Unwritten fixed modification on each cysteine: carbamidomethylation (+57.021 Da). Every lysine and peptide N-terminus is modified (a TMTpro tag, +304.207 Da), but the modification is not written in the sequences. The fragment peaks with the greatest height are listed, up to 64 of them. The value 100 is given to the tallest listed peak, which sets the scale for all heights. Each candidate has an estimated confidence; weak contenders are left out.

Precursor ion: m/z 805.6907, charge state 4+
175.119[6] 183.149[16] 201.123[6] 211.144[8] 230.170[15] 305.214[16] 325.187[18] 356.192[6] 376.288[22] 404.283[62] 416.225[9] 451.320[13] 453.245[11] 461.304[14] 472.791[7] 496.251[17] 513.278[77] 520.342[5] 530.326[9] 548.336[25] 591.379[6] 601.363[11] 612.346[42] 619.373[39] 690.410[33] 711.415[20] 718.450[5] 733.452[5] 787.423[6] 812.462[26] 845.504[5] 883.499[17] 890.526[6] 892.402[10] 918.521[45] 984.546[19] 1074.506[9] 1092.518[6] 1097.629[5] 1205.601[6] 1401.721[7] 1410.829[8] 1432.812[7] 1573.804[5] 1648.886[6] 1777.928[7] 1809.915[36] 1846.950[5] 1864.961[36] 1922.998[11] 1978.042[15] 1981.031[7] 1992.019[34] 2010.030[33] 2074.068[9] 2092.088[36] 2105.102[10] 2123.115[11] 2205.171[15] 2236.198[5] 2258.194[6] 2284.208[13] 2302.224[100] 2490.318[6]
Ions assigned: 175.119 [y(1)+ +R], 416.225 [y(4)+ +PSG], 513.278 [y(5)+ +P], 612.346 [y(6)+ +V], 711.415 [y(7)+ +V], 812.462 [y(8)+ +T], 883.499 [y(9)+ +A], 984.546 [y(10)+ +T], 1097.629 [y(11)+ +L], 1410.829 [y(14)+ +LSL], 1648.886 [y(16)+ +TD[Cation:Na]], 1777.928 [y(17)+ +E], 1864.961 [y(18)+ +S], 1978.042 [y(19)+ +I], 2092.088 [y(20)+ +N], 2205.171 [y(21)+ +I], 2302.224 [y(22)+ +P], 404.283 [b(1)+ +V], 461.304 [b(2)+ +G], 548.336 [b(3)+ +S], 619.373 [b(4)+ +A], 690.410 [b(5)+ +A], 918.521 [b(7)+ +DI], 1809.915 [b(15)+], 1922.998 [b(16)+ +L], 2010.030 [b(17)+ +S], 2123.115 [b(18)+ +L], 2236.198 [b(19)+ +L], 496.251 [y(5)-NH3+], 1846.950 [y(18)-H2O+], 2074.068 [y(20)-H2O+], 2284.208 [y(22)-H2O+], 530.326 [b(3)-H2O+], 601.363 [b(4)-H2O+], 787.423 [b(6)-H2O+], 1992.019 [b(17)-H2O+], 2105.102 [b(18)-H2O+], 376.288 [a(1)+], 520.342 [a(3)+], 591.379 [a(4)+], 890.526 [a(7)+], 183.149 [internal IP-CO], 201.123 [internal IS], 211.144 [internal IP], 325.187 [internal PIN], 305.214 [cleaved tag]
First choice: VGSAADIPINISETDLSLLTATVVPPSGR + a sodium ion in place of a proton (+21.982 Da) (site open)
Est. probability: 90%

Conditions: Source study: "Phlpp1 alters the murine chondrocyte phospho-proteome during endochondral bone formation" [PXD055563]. Sample: Mus musculus. Recorded for this sample: material: chondrocytes; extract: total protein (unenriched); fraction: 08. The protease here was trypsin. What were the spectra measured on? Orbitrap Fusion Lumos.